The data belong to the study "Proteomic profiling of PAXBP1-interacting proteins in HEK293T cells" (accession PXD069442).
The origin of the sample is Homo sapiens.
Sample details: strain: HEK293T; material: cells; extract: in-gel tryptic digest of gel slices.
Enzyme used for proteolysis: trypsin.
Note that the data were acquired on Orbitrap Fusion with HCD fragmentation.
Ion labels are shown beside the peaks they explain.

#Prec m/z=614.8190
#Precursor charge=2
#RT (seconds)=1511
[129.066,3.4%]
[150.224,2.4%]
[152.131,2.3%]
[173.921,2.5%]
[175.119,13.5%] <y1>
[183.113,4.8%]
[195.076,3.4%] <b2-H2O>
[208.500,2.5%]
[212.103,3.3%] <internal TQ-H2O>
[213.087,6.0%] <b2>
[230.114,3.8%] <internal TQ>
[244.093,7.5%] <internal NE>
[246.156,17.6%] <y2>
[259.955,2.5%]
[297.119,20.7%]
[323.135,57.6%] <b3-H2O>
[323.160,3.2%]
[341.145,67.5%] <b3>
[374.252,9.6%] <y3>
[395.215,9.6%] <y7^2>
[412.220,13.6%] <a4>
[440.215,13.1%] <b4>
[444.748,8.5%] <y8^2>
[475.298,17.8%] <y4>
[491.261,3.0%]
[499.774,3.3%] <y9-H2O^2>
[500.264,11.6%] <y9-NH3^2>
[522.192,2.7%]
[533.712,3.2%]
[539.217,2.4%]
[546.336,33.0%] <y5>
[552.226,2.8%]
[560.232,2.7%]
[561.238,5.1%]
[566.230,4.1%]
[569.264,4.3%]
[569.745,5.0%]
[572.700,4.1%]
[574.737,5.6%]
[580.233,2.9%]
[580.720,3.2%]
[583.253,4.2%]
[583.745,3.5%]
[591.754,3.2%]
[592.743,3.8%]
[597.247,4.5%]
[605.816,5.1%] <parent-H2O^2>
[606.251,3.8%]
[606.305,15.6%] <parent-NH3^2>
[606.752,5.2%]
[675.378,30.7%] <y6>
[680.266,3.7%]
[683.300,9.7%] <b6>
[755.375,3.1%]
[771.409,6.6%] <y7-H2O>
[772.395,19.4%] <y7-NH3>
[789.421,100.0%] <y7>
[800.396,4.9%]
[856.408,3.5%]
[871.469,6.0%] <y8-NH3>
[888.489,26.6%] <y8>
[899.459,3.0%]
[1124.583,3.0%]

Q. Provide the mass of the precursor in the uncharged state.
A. A neutral mass of 1227.623 Da follows from (m/z − 1.00728) × 2.

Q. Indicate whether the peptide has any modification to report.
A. Yes, it carries cyclisation to pyroglutamate on the N-terminus.

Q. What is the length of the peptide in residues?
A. The peptide is 11 residues long.

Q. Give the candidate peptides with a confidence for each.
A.
1. [Gln->pyro-Glu]-QTQVNEATKAR, 99%

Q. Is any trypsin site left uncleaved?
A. Missed cleavage count: 1; located after K9.

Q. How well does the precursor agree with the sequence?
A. By calculation the m/z is 614.8177, which means an error of +2.2 ppm.

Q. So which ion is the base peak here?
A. m/z 789.421 represents y7, namely the last 7 residues (NEATKAR), charge 1+.